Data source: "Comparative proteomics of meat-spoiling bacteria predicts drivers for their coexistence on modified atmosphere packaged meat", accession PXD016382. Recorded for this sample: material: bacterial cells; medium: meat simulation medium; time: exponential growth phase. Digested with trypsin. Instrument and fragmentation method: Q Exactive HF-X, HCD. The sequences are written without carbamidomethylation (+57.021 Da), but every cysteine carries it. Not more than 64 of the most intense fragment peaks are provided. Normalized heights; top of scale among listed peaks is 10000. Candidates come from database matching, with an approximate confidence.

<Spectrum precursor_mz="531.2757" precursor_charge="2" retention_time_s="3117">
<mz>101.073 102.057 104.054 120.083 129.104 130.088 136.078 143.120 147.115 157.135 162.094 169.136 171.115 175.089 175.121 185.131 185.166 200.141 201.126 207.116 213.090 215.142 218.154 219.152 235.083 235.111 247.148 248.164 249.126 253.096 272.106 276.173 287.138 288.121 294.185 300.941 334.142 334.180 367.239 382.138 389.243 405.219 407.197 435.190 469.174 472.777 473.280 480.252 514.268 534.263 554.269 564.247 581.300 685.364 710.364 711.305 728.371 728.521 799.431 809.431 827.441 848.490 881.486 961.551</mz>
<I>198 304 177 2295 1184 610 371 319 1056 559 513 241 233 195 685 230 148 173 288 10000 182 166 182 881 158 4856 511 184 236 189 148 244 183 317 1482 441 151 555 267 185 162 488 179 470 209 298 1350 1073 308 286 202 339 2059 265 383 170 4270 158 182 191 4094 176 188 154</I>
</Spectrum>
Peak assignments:
- y1 +K, 147.115
- y2 +F, 294.185
- y4 +GE, 480.252
- y5 +T, 581.300
- y6 +F, 728.371
- y7 +V, 827.441
- b2 +SF, 235.111
- b3 +V, 334.180
- y1-H2O, 129.104
- y1-NH3, 130.088
- y2-H2O, 276.173
- y3-H2O, 405.219
- y6-H2O, 710.364
- y7-H2O, 809.431
- a2, 207.116
- internal-FV-CO, 219.152
- internal-FV, 247.148
- internal-FT, 249.126
- internal-TGE, 288.121
- internal-GEF, 334.142
- internal-FTGE, 435.190
- imm. E, 102.057
- imm. F, 120.083
Leading candidate: SFVFTGEFK
Match confidence: 99%
Other contenders: none found
Modified residues: none; Molecular formula: C52H72N10O14; Monoisotopic mass: 1060.5229 Da; Share of listed intensity explained: 77%; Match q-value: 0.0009; Taxon: Carnobacterium maltaromaticum; Observed mass: 1060.537 Da; Stretches of unproven order: S1-F2, G6-E7
Probably co-isolated: DHESLEPVEYFVK, 3+, precursor 531.27. Ions: b2 253.096, b3 382.138, b4 469.174, y5 685.364, b6 711.305, y7 881.486